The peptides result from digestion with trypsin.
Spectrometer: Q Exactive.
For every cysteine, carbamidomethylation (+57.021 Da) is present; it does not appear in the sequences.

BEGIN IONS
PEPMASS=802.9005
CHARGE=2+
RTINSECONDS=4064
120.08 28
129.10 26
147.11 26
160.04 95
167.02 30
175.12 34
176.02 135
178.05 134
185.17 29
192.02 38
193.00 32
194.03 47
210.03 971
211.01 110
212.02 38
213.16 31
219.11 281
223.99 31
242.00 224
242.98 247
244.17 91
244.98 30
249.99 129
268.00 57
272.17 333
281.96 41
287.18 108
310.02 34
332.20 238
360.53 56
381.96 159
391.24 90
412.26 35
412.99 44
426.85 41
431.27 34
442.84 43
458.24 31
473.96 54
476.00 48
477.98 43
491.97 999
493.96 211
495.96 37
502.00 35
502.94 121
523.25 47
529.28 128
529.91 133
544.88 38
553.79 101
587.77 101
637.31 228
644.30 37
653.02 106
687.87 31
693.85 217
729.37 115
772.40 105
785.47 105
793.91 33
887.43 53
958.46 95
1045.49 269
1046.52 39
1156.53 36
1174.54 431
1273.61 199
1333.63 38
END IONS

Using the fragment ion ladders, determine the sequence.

A precursor at m/z 802.9005 with charge 2+ means a neutral mass of 1603.786 Da.

y ladder from the C-terminus, baseline water + proton = 19.018:
y1 175.12: +156.10 = R
y2 272.17: +97.05 = P
y? 458.24: +186.07 = perhaps W, or A + D, or E + G (order unknown)
y? 529.28: +71.04 = A
y? 644.30: +115.02 = D
y? 772.40: +128.10 = K
y? 887.43: +115.03 = D
y? 958.46: +71.03 = A
y? 1045.49: +87.03 = S
y? 1174.54: +129.05 = E
y? 1273.61: +99.07 = V
The gap from the last y ion to the whole peptide (MH+) is 331.18, which corresponds to an unassigned stretch

b ions in order from the N-terminus, measured from a proton (1.007):
b2 219.11: +218.10 = perhaps A + F (order unknown)
b3 332.20: +113.09 = L/I
b4 431.27: +99.07 = V
b? 1333.63: +902.36 = an unassigned stretch
Mass difference, last b ion to MH+ minus H2O: 253.15 = perhaps P + R (order unknown)

These steps get as far as <gap 218.10>LVESADKDA<gap 186.07>PR, leaving the gaps open. L = Leu or Ile.

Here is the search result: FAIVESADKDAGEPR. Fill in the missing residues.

218.10 Da is FA, whose residues add up to 218.106.
186.07 Da is GE, whose residues add up to 186.064.
Its calculated mass is 1603.784 Da, and the precursor gives 1603.786.

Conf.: 0.99
Ion assignments:
- 120.08: Imm-F
- 175.12: y1
- 219.11: b2
- 272.17: y2
- 332.20: b3
- 431.27: b4
- 458.24: y4
- 523.25: y10²⁺
- 529.28: y5
- 587.77: y11²⁺
- 637.31: y12²⁺
- 644.30: y6
- 693.85: y13²⁺
- 729.37: y14²⁺
- 772.40: y7
- 793.91: parent-H2O²⁺
- 887.43: y8
- 958.46: y9
- 1045.49: y10
- 1156.53: y11-H2O
- 1174.54: y11
- 1273.61: y12
- 1333.63: b13